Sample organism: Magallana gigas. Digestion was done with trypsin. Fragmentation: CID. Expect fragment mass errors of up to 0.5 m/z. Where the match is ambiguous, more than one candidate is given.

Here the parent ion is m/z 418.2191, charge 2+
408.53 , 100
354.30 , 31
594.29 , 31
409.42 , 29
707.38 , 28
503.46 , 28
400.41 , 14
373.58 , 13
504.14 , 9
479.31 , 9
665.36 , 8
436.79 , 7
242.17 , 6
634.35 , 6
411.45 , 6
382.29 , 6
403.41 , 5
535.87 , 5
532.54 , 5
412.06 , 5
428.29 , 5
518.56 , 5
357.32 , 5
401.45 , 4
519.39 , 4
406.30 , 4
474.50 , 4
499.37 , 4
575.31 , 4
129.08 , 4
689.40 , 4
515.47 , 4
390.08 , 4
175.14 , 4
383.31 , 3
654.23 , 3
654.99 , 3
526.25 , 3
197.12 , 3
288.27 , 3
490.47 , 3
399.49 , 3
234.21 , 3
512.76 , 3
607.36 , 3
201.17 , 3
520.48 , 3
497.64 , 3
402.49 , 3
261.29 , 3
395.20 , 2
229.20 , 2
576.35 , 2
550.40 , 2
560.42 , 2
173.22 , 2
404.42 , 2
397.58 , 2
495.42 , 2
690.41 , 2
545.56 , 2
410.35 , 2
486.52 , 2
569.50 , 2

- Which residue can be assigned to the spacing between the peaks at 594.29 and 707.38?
  The separation is 113.09, consistent with leucine or isoleucine (L/I) at residue mass 113.08.

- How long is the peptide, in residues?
  Peptide length = 8 residues.

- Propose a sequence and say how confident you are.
  GALDAFNK 0.99

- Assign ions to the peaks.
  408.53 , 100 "?"
354.30 , 31 "y6²⁺"
594.29 , 31 "y5"
409.42 , 29 "?"
707.38 , 28 "y6"
503.46 , 28 "?"
400.41 , 14 "?"
373.58 , 13 "?"
504.14 , 9 "?"
479.31 , 9 "y4"
665.36 , 8 "?"
436.79 , 7 "?"
242.17 , 6 "b3"
634.35 , 6 "?"
411.45 , 6 "?"
382.29 , 6 "?"
403.41 , 5 "?"
535.87 , 5 "?"
532.54 , 5 "?"
412.06 , 5 "?"
428.29 , 5 "b5"
518.56 , 5 "?"
357.32 , 5 "?"
401.45 , 4 "?"
519.39 , 4 "?"
406.30 , 4 "?"
474.50 , 4 "?"
499.37 , 4 "?"
575.31 , 4 "b6"
129.08 , 4 "b2"
689.40 , 4 "?"
515.47 , 4 "?"
390.08 , 4 "?"
175.14 , 4 "?"
383.31 , 3 "?"
654.23 , 3 "?"
654.99 , 3 "?"
526.25 , 3 "?"
197.12 , 3 "?"
288.27 , 3 "?"
490.47 , 3 "?"
399.49 , 3 "?"
234.21 , 3 "?"
512.76 , 3 "?"
607.36 , 3 "?"
201.17 , 3 "?"
520.48 , 3 "?"
497.64 , 3 "?"
402.49 , 3 "?"
261.29 , 3 "y2"
395.20 , 2 "?"
229.20 , 2 "?"
576.35 , 2 "?"
550.40 , 2 "?"
560.42 , 2 "?"
173.22 , 2 "?"
404.42 , 2 "?"
397.58 , 2 "?"
495.42 , 2 "?"
690.41 , 2 "?"
545.56 , 2 "?"
410.35 , 2 "?"
486.52 , 2 "?"
569.50 , 2 "?"

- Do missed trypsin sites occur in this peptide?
  Zero missed sites.

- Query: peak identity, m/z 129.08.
  m/z 129.08 is identified as b2, representing the first 2 residues (GA), charge 1+.

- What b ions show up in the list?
  b2, b3, b5 and b6.